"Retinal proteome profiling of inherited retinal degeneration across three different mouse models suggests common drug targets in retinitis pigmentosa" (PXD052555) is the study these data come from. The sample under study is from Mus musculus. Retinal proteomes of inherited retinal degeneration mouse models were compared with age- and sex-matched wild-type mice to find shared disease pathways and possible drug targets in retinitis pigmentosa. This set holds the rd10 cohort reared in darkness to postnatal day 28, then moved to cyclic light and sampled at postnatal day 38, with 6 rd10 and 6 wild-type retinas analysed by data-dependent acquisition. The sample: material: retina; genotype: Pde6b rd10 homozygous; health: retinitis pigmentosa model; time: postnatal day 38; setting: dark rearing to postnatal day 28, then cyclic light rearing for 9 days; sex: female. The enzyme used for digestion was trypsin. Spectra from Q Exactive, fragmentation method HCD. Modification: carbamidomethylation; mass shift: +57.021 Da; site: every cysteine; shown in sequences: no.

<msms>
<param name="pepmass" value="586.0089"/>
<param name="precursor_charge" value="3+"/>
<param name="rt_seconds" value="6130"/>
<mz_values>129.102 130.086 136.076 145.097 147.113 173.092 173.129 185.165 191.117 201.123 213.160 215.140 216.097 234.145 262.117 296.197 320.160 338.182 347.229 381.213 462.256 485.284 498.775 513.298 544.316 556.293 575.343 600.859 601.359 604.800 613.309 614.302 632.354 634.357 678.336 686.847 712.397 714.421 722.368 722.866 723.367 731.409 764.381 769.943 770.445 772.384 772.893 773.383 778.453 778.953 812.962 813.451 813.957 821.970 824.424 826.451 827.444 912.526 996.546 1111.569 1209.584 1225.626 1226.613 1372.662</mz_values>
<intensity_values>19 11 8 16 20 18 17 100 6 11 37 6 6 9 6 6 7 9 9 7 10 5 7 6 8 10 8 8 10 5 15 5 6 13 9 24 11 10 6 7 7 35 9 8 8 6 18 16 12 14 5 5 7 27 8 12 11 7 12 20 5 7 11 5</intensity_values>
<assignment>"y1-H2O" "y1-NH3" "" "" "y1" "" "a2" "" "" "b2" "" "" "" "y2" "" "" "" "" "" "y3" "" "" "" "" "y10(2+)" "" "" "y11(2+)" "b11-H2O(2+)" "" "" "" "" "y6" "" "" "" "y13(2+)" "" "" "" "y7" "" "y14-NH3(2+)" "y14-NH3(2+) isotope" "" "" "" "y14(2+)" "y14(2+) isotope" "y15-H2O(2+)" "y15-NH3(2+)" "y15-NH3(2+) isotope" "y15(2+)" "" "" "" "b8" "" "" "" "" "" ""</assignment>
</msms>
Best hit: LSQNLISRIPPGVFSK
Certainty: very strong, 99%
Modifications: none | Formula: C80H134N22O22 | Theoretical neutral mass: 1755.0043 Da | Intensity explained: 34% | Cleavages seen: 11 of 15 | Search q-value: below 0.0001 | Protein match: Prolargin (Prelp, Q9JK53) | Location: 174-189 | Taxon: Mus musculus | Observed mass: 1755.005 Da | Order taken from the database: N4-L5, S7-R8, P11-V13
Another precursor seems to contribute: VITAFNDGLNHLDSLK (3+), giving b2 213.16, y3 347.23, y4 462.26, y5 575.34, y6 712.40, y9 996.55, y10 1111.57